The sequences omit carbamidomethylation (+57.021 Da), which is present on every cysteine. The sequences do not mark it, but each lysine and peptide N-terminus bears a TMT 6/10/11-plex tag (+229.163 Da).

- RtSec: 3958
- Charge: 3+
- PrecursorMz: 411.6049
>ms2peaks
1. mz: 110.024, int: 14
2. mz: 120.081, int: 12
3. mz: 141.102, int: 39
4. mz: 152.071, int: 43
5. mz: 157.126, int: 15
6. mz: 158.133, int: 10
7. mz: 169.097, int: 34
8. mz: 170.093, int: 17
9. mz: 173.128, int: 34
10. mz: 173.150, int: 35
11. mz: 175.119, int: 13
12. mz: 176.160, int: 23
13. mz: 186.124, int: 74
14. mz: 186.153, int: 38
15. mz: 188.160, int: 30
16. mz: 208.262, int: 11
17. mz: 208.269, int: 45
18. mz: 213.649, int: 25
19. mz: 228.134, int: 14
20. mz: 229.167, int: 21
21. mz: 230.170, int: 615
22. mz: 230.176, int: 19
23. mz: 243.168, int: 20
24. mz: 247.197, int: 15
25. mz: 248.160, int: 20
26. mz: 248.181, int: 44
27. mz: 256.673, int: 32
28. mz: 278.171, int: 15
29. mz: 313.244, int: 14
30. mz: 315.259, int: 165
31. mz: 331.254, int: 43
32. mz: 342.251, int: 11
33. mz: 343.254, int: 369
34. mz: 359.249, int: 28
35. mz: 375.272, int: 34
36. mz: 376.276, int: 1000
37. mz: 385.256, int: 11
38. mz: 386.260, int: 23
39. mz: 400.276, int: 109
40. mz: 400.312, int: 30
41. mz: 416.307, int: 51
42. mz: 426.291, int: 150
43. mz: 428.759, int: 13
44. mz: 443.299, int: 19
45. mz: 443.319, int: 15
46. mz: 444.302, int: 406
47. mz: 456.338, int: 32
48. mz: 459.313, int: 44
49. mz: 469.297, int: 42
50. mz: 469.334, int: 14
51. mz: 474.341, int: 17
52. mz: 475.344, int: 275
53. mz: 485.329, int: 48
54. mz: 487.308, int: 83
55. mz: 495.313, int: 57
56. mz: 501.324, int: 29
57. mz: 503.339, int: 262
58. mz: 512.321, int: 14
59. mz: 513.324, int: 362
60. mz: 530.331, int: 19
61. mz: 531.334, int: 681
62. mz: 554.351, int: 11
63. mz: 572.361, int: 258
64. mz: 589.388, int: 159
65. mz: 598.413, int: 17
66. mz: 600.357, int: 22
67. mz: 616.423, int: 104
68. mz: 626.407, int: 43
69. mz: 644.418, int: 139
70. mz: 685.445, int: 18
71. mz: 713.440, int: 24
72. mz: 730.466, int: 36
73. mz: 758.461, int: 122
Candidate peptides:
1. LTSLNVK, confident
PTMs: only the fixed ones
Molecular formula: C50[13C]8H103N11[15N]2O15
Monoisotopic mass: 1231.7906 Da
Explained intensity: 78%
Precursor neutral mass: 1231.793 Da
Order not fixed by the main ion series: none
Marked peaks: {"376.276": "y1", "475.344": "y2", "589.388": "y3", "343.254": "b1", "444.302": "b2", "531.334": "b3", "644.418": "b4", "758.461": "b5", "359.249": "y1-NH3", "572.361": "y3-NH3", "685.445": "y4-NH3", "426.291": "b2-H2O", "513.324": "b3-H2O", "626.407": "b4-H2O", "315.259": "a1", "416.307": "a2", "503.339": "a3", "616.423": "a4", "730.466": "a5", "228.134": "LN internal", "230.170": "whole tag"}

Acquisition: Origin (species): Homo sapiens. Sample conditions: run type: fraction series; material: cells; fraction: 7. Digestion: trypsin. Peptides were fragmented with HCD and the spectra were recorded on Q Exactive HF.